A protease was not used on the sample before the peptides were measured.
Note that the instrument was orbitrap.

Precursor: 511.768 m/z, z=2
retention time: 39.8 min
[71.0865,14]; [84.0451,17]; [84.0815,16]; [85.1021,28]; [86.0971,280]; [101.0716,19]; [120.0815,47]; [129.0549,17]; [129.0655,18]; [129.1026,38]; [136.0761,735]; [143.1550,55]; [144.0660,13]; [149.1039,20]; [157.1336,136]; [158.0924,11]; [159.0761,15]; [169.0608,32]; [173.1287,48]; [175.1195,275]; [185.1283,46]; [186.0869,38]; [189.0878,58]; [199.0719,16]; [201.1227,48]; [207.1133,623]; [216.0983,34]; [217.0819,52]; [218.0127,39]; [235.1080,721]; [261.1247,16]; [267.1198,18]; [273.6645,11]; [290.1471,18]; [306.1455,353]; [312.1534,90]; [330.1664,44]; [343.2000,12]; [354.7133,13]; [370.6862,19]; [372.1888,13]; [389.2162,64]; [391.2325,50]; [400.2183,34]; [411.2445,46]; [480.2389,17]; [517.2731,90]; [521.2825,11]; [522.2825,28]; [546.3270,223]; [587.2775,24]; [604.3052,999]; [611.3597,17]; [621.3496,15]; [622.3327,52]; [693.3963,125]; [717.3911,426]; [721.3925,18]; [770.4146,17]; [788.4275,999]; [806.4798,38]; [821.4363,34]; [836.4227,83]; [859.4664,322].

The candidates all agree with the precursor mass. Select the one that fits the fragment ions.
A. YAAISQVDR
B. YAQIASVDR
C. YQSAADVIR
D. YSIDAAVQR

A. Matched b and y fragment ions: 10 for A, 6 for B, 2 for C and 2 for D.

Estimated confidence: very strong
Interpreted peaks: 175.1195: y(1), 290.1471: y(2), 389.2162: y(3), 517.2731: y(4), 604.3052: y(5), 717.3911: y(6), 788.4275: y(7), 859.4664: y(8), 235.1080: b(2), 306.1455: b(3), 158.0924: y(1)-NH3, 372.1888: y(3)-NH3, 587.2775: y(5)-NH3, 770.4146: y(7)-H2O, 207.1133: a(2), 157.1336: int. AI-CO, 173.1287: int. IS-CO, 185.1283: int. AI, 201.1227: int. IS, 216.0983: int. SQ, 343.2000: int. AAIS, 400.2183: int. AISQ, 84.0451: Imm-Q-NH3, 86.0971: Imm-L/I, 101.0716: Imm-Q, 136.0761: Imm-Y